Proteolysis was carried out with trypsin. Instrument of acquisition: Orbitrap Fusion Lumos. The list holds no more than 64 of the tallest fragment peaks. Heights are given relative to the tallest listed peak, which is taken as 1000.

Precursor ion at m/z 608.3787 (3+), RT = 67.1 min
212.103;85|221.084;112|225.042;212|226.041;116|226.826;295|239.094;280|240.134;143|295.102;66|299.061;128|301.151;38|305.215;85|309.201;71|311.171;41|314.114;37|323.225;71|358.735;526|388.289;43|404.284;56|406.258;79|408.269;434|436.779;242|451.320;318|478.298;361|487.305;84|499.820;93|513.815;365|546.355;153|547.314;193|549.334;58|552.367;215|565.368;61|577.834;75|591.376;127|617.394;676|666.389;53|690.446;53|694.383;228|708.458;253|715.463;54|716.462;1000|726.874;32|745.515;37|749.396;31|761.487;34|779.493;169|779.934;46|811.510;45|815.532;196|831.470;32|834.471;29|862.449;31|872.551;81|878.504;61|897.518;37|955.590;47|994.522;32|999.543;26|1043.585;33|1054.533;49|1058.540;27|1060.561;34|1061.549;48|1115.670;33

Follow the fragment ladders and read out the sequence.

Charge 3+ and m/z 608.3787 put the neutral mass of the precursor at 1822.114 Da.

Starting from water plus a proton (19.018), the y series reads from the C-terminus:
y1 451.320: +432.302 = K(+304.21)
y2 552.367: +101.047 = T
y 708.458: +156.091 = a mass that would fit R, or G + V
y 779.493: +71.035 = A
Last y -> MH+ (whole peptide): 1043.63 = a gap (residues unknown)

b series | from N-terminus | start H+ (1.007):
b1 404.284: +403.277 = V with the terminal +304.21
b3 546.355: +142.071 = possibly A + A
b4 617.394: +71.039 = A
b5 716.462: +99.068 = V
b6 815.532: +99.070 = V
b7 872.551: +57.019 = G
b 1115.670: +243.119 = a mass that would fit G + W, or R + S

Between the cleavages of b 872.551 and y 779.493, by the precursor mass: 172.08 = a mass that would fit A + T

Result: (+304.21)-V[gap 142.071]AVVG[gap 172.08]A[gap 156.091]TK(+304.21), incomplete where a mass is shown.

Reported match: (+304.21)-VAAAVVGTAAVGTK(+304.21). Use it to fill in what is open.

The gap of 142.071 is AA, calculated 142.074.
The gap of 172.08 is TA, calculated 172.085.
The gap of 156.091 is VG, calculated 156.090.
Peptide mass: 1822.117 Da (calculated).

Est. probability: 99%
Ion assignments:
301.151	int GTAA
305.215	cleaved tag
404.284	b1
451.320	y1
546.355	b3
552.367	y2
591.376	y3-H2O
617.394	b4
690.446	y4-H2O
708.458	y4
716.462	b5
761.487	y5-H2O
779.493	y5
815.532	b6
872.551	b7
955.590	b8-H2O
1115.670	b10